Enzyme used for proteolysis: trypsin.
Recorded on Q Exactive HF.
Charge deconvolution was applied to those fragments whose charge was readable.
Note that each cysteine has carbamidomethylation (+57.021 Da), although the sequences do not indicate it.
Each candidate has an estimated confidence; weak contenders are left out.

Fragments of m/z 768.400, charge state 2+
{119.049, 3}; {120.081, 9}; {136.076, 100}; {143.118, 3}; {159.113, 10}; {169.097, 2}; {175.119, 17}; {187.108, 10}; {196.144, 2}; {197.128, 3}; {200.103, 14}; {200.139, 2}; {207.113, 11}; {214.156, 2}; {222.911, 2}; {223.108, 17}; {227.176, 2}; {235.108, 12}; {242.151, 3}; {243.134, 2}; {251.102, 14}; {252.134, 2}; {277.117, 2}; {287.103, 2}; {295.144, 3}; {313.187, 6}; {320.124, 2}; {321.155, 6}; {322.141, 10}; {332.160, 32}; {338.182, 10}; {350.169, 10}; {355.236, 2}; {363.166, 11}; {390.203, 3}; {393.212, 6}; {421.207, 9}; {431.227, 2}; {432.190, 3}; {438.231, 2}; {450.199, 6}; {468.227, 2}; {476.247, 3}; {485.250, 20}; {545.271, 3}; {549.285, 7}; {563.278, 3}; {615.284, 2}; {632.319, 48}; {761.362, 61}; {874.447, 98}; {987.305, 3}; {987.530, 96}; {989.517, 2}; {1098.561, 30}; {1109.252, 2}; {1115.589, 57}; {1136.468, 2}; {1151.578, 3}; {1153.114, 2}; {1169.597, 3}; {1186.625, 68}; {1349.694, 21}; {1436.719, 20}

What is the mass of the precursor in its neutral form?
The value is 1534.785 Da, the product of (m/z − 1.00728) and 2.

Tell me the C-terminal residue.
R (arginine).

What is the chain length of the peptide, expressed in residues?
Peptide length = 12 residues.

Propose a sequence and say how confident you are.
VSYAQLLEFFYR
Confidence: high

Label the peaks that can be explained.
y1 175.119
y2 338.182
y3 485.250
y4 632.319
y5 761.362
y6 874.447
y7 987.530
y8 1115.589
y9 1186.625
y10 1349.694
y11 1436.719
b2 187.108
b3 350.169
b4 421.207
y2-NH3 321.155
y3-NH3 468.227
y8-NH3 1098.561
y9-NH3 1169.597
b2-H2O 169.097
b3-H2O 332.160
a2 159.113
a4 393.212
internal AQ 200.103
internal YA-CO 207.113
internal QL-CO 214.156
internal SY-CO 223.108
internal LL 227.176
internal YA 235.108
internal QL 242.151
internal LE 243.134
internal SY 251.102
internal EF 277.117
internal FF 295.144
internal AQL 313.187
internal SYA 322.141
internal QLL 355.236
internal YAQ 363.166
internal LEF 390.203
internal SYAQ 450.199
internal YAQL 476.247
immonium F 120.081
immonium Y 136.076

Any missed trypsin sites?
None.

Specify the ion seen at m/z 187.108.
That peak, m/z 187.108, is b2: the first 2 residues (VS), charge 1+.